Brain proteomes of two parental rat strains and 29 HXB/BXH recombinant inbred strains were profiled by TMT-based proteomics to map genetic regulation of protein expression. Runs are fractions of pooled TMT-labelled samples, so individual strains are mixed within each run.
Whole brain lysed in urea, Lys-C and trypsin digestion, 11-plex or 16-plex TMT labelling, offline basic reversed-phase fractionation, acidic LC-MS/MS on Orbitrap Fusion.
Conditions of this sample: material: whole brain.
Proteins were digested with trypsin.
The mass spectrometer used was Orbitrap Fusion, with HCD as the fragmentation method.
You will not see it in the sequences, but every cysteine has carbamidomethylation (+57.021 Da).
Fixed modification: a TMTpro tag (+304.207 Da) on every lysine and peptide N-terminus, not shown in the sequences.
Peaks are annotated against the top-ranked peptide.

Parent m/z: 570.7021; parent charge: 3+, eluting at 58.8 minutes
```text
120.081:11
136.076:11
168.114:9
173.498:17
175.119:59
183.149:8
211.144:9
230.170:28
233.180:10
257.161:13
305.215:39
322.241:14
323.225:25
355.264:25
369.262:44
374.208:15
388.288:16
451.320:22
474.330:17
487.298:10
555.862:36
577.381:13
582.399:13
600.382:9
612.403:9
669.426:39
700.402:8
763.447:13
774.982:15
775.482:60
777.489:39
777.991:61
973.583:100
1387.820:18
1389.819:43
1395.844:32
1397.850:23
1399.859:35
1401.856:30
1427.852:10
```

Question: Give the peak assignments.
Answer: 136.076 = imm Y, 175.119 = y1, 257.161 = y2-17, 305.215 = tag ion, 369.262 = b1^2, 374.208 = PIY internal, 474.330 = b3^2, 487.298 = y4, 555.862 = b4^2, 600.382 = y5, 612.403 = b5^2, 669.426 = b6^2, 700.402 = PIYINV internal, 763.447 = y6, 973.583 = y8

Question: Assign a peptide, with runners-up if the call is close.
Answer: KPIYINVVR
How sure: 99%

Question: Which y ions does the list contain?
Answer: y1, y4, y5, y6 and y8.

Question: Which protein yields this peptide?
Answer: Heparan sulfate 2-O-sulfotransferase 1 (Hs2st1, G3V7N0), residues 156 to 164.